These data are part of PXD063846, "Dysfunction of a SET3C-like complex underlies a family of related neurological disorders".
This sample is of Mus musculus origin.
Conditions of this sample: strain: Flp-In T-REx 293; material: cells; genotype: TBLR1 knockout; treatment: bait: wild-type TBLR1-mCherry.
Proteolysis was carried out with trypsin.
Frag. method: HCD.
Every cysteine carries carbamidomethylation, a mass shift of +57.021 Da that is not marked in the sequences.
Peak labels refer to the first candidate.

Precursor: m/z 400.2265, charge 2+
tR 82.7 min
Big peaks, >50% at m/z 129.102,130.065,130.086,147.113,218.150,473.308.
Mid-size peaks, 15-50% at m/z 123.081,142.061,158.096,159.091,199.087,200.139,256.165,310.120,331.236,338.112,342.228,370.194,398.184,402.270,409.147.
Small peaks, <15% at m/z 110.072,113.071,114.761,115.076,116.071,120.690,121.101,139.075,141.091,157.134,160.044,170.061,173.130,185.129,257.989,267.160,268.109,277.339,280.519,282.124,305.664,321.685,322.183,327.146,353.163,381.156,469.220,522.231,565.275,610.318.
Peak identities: 113.071 = a1, 129.102 = y1-H2O, 130.086 = y1-NH3, 147.113 = y1, 157.134 = int AI-CO, 159.091 = W immonium, 185.129 = int AI, 200.139 = y2-H2O, 218.150 = y2, 256.165 = int AAI, 310.120 = b2-NH3, 321.685 = y6-NH3++, 327.146 = b2, 331.236 = y3, 381.156 = b3-NH3, 398.184 = b3, 402.270 = y4, 469.220 = b4, 473.308 = y5, 565.275 = b5-NH3
Proposed peptide: (+26)-NWAAIAK, probability 0.70
Observed mass: 798.438 Da